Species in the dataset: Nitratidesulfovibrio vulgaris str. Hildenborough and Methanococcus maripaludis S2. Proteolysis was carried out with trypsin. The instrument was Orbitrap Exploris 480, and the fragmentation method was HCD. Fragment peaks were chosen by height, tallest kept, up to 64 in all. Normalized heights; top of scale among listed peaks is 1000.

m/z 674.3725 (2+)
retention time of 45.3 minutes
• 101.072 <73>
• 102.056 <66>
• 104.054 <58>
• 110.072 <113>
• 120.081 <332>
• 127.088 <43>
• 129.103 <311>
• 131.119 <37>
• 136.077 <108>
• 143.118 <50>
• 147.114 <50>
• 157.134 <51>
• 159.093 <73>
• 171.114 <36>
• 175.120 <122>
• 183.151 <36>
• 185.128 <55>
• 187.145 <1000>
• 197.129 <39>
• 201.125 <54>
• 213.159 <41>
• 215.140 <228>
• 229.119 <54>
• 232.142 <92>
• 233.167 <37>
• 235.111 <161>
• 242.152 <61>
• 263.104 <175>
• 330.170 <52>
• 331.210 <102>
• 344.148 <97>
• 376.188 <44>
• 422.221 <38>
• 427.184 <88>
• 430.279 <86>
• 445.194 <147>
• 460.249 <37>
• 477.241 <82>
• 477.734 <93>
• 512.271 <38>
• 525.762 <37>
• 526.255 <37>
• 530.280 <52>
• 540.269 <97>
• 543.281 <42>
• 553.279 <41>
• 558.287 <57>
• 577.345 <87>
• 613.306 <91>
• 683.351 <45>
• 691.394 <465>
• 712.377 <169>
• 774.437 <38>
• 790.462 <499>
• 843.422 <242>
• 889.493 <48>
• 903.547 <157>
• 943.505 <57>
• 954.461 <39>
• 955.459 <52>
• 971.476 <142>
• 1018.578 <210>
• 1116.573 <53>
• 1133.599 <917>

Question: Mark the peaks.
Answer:
- 175.120: y1+
- 232.142: y2+
- 331.210: y3+
- 430.279: y4+
- 577.345: y5+
- 691.394: y6+
- 790.462: y7+
- 903.547: y8+
- 1018.578: y9+
- 1133.599: y10+
- 215.140: b2+
- 330.170: b3+
- 445.194: b4+
- 558.287: b5+
- 1116.573: y10-NH3+
- 197.129: b2-H2O+
- 427.184: b4-H2O+
- 540.269: b5-H2O+
- 187.145: a2+
- 201.125: internal-ID-CO
- 213.159: internal-LV
- 229.119: internal-ID
- 344.148: internal-IDD
- 120.081: imm F

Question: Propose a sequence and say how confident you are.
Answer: TIDDLVNFVVGR (0.99)

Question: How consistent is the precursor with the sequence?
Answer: The theoretical m/z is 674.3670, which gives an error of +8.2 ppm.

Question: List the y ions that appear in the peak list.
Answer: y1, y2, y3, y4, y5, y6, y7, y8, y9 and y10.